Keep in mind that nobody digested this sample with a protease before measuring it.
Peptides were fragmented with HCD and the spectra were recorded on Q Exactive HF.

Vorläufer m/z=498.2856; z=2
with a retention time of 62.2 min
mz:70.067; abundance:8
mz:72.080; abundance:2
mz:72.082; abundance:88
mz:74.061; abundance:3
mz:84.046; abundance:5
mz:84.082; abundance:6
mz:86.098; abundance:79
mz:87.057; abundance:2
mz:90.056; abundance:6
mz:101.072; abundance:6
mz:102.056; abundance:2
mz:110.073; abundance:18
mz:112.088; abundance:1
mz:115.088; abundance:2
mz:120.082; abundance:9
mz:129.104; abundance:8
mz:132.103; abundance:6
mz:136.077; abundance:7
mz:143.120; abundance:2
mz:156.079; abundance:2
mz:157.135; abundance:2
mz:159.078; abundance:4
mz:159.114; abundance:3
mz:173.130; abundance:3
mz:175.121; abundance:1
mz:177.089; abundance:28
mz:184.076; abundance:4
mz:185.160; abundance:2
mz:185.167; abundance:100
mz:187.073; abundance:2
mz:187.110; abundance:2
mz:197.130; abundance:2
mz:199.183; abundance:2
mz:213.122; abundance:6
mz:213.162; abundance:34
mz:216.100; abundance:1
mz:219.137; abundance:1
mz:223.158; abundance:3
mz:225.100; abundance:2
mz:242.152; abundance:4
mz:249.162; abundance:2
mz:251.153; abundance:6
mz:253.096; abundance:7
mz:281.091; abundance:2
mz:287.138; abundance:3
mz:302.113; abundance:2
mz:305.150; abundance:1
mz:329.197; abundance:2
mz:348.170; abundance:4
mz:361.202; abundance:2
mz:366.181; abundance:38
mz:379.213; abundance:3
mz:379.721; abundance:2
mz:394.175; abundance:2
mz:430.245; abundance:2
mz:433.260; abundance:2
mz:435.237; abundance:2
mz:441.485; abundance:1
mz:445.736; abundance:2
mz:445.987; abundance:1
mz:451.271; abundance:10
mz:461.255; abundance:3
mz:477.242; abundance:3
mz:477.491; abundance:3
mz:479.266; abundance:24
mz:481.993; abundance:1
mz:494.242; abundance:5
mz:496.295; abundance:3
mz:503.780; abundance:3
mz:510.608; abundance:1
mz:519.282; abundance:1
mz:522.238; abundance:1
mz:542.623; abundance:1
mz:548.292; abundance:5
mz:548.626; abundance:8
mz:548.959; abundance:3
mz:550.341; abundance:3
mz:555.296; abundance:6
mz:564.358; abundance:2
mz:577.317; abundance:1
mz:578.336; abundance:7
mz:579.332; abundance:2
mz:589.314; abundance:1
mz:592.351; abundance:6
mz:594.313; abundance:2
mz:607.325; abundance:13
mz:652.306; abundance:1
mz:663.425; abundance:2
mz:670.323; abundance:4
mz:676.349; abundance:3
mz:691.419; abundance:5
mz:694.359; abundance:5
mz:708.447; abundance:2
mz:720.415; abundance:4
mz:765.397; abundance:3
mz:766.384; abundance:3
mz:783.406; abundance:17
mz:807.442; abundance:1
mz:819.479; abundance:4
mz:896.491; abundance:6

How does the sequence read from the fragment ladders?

The precursor sits at m/z 498.2856 with charge 2+, so the neutral mass is 994.557 Da.

y series, C-terminal residue first, counted from water plus a proton (19.018):
y1 90.056: +71.038 = A
y2 177.089: +87.033 = S
y3 305.150: +128.061 = Q
y5 555.296: +250.146 = a mass that would fit H + L/I
y6 670.323: +115.027 = D
y7 783.406: +113.083 = L/I
y8 896.491: +113.085 = L/I
Final y -> MH+: 99.07 = V

b series, N-terminal residue first, counted from a proton (1.007):
b2 213.162: +212.155 = a mass that would fit L/I + V
b ion 578.336: +365.174 = an unread stretch
b ion 691.419: +113.083 = L/I
b ion 819.479: +128.060 = Q
From the final b ion to the full peptide (MH+, water subtracted): 158.07 = a mass that would fit A + S, or G + T

Joining the ladders at b 578.336 and y 555.296: 137.06 = H

The match is VLLDHIQSA (calculated mass 994.545 Da). Telling L from I takes more than these masses.

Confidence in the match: confident, 99%
Assignments: 90.056: y1 +A, 177.089: y2 +S, 305.150: y3 +Q, 555.296: y5 +HI, 670.323: y6 +D, 783.406: y7 +L, 896.491: y8 +L, 213.162: b2 +VL, 578.336: b5 +LDH, 691.419: b6 +I, 819.479: b7 +Q, 159.078: y2-H2O, 287.138: y3-H2O, 652.306: y6-H2O, 765.397: y7-H2O, 766.384: y7-NH3, 185.167: a2, 550.341: a5, 663.425: a6, 216.100: internal-QS, 223.158: internal-HI-CO, 225.100: internal-DH-CO, 242.152: internal-IQ, 251.153: internal-HI, 253.096: internal-DH, 366.181: internal-LDH, 379.213: internal-HIQ, 479.266: internal-LLDH, 494.242: internal-DHIQ, 72.080: immonium V, 84.046: immonium Q-NH3, 86.098: immonium L/I, 101.072: immonium Q, 110.073: immonium H, 579.332: b5 13C